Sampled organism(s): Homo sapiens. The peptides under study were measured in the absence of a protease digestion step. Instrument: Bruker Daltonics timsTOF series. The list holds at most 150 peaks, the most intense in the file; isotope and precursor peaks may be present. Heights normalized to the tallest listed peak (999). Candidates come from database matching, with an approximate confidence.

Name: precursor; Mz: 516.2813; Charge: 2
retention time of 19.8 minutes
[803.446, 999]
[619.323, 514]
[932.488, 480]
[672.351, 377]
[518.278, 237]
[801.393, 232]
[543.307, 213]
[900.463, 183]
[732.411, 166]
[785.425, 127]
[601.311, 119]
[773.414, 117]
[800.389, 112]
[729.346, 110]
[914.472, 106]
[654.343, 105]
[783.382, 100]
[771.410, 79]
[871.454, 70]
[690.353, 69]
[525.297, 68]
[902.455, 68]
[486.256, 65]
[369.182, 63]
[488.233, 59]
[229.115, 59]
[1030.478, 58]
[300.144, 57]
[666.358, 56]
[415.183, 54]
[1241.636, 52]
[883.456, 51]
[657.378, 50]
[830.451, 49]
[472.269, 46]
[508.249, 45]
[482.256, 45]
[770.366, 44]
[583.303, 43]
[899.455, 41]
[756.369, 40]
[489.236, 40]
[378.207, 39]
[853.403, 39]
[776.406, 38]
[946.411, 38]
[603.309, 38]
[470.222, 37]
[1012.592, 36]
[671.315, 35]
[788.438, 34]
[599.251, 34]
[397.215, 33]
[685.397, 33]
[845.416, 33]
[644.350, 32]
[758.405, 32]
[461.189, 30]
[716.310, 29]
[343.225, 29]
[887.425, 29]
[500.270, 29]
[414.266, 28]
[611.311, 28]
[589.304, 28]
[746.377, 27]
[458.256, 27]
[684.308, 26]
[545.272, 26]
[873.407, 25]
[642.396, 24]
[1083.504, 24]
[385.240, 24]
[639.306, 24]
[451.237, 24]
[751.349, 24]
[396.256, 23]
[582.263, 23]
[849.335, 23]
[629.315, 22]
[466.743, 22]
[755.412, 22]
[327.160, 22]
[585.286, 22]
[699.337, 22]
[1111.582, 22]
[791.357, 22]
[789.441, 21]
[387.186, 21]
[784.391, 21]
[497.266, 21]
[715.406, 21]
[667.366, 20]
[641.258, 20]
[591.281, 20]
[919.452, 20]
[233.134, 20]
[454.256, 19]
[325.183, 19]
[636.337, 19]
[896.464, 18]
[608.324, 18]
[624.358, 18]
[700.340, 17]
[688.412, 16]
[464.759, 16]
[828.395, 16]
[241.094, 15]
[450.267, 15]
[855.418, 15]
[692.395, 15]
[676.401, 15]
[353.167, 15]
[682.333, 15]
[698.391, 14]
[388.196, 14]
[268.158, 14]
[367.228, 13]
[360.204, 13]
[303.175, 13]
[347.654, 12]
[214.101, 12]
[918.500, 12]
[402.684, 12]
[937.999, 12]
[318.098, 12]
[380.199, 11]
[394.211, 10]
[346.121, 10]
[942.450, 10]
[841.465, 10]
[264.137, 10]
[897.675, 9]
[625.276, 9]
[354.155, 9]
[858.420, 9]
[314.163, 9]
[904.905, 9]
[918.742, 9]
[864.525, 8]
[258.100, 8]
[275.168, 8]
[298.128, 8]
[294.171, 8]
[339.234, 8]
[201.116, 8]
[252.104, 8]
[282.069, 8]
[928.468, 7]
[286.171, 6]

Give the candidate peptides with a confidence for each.
1. VEALTKEEL [very strong, 99%]

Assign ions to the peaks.
201.12 (a2), 229.12 (b2), 286.17 (int(ALT)), 314.16 (int(EAL)), 387.19 (int(KEE)), 414.27 (int(ALTK)), 466.74 (y8++), 472.27 (int(LTKE)), 488.23 (int(TKEE)), 489.24 (int(TKEE) isotope), 500.27 (y4-H2O), 518.28 (y4), 601.31 (y5-H2O), 619.32 (y5), 624.36 (b6-H2O), 732.41 (y6), 771.41 (b7), 785.43 (y7-H2O), 803.45 (y7), 883.46 (b8-NH3), 900.46 (b8), 914.47 (y8-H2O), 932.49 (y8)

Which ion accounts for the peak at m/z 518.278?
What appears at m/z 518.278 is y4, namely the last 4 residues (KEEL), charge 1+.

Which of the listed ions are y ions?
y4, y5, y6, y7 and y8.

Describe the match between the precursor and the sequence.
We calculate m/z 516.2846, so the error is -6.4 ppm.

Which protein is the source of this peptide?
FACT complex subunit SPT16 (SUPT16H, Q9Y5B9), residues 787 to 795.